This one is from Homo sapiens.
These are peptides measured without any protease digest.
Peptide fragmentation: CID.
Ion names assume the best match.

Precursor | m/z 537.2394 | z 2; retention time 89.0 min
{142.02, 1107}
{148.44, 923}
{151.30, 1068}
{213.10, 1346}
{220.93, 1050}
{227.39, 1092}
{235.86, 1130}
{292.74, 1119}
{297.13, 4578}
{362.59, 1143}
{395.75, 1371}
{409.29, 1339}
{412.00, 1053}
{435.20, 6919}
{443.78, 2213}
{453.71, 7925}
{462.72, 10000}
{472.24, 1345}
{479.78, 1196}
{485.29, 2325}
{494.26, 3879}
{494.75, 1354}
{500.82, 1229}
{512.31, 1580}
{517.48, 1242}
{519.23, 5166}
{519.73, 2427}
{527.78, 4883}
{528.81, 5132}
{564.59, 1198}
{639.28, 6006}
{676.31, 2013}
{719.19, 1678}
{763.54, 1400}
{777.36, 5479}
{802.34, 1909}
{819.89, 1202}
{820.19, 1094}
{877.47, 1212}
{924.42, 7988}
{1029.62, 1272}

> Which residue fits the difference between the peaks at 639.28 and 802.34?
That is a gap of 163.06, so it matches tyrosine (Y) (residue mass 163.06).

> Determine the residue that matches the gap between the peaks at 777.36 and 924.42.
The gap equals 147.06 and corresponds to phenylalanine (F), which has a residue mass of 147.07.

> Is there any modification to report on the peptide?
No.

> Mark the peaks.
  297.13 y2 +FM
  639.28 y6
  802.34 y7 +Y
  435.20 b3 +DRY
  676.31 b6 +PGS
  777.36 b7 +T
  924.42 b8 +F
  462.72 b8++
  453.71 b8-H2O++

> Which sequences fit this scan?
DRYPGSTFM
Confidence in the match: confident